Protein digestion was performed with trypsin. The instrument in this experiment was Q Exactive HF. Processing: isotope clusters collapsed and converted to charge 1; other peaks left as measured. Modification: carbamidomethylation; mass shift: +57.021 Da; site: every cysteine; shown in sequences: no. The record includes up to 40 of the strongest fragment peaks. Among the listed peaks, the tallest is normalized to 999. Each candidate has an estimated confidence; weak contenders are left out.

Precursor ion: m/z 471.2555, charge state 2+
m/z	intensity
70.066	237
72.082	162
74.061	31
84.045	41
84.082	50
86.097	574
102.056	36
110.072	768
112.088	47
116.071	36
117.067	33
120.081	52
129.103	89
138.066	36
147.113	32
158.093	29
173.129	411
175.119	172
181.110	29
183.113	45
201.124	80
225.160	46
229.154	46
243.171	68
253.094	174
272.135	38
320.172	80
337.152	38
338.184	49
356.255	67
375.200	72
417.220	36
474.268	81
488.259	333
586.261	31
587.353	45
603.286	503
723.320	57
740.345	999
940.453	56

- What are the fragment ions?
  72.082 [Imm-V] | 84.045 [a1] | 86.097 [Imm-L/I] | 102.056 [Imm-E] | 112.088 [Imm-R-NH3] | 158.093 [y1-NH3] | 175.119 [y1] | 183.113 [a2] | 337.152 [b4-H2O] | 375.200 [y3] | 474.268 [y4] | 587.353 [y5]

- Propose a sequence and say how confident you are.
  (pyro)-QVGSLVAER - 99%